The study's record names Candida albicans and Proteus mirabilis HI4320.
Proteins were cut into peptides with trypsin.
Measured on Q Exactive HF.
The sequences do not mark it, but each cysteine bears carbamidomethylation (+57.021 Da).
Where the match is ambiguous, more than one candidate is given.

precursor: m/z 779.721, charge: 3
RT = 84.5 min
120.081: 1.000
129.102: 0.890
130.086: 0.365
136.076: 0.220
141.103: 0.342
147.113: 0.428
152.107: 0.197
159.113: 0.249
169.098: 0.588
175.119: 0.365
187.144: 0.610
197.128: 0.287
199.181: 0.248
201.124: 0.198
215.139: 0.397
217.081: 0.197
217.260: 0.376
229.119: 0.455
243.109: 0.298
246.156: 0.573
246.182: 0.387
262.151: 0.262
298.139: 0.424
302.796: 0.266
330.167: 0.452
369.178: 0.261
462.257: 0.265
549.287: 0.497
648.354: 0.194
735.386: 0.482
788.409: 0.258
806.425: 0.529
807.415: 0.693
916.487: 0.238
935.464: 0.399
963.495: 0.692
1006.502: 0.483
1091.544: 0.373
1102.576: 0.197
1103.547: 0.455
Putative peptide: LTDLNKDTAFDPAEASVSSEVK
Assignment confidence: 0.99
Not ruled out: none
Mods: none | Explained intensity: 67% | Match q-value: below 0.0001
Explained peaks:
120.081	imm. F
129.102	y1-H2O
130.086	y1-NH3
141.103	int(PA-CO)
147.113	y1
169.098	int(PA)
187.144	a2
197.128	b2-H2O
201.124	int(DL-CO)
215.139	b2
217.081	int(TD)
229.119	int(DL)
246.182	y2
298.139	int(PAE)
330.167	b3
369.178	int(PAEA)
462.257	y4
549.287	y5
648.354	y6
735.386	y7
788.409	y8-H2O
806.425	y8
935.464	y9
1006.502	y10
1103.547	y11